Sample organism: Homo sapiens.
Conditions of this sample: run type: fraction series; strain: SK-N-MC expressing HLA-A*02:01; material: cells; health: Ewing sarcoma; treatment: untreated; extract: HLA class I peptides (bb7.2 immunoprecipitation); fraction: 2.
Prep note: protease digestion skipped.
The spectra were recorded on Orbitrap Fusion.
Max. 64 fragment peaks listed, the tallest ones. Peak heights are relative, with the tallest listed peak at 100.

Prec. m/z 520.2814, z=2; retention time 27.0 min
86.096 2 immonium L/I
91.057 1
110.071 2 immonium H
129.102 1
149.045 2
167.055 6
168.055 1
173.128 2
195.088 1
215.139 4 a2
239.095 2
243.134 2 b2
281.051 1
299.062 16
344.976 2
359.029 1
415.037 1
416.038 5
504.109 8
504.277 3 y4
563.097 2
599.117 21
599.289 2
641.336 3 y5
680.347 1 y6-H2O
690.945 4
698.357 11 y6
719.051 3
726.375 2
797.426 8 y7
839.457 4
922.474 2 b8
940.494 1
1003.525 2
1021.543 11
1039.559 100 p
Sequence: ELVGHTERV [99%]
Mods: none | Monoisotopic mass: 1038.5458 Da | Precursor mass error: +2.3 ppm | Explained intensity: 57% | Cleavages seen: 5 of 8 | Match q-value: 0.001 | Protein's organism: Homo sapiens | Precursor neutral mass: 1038.548 Da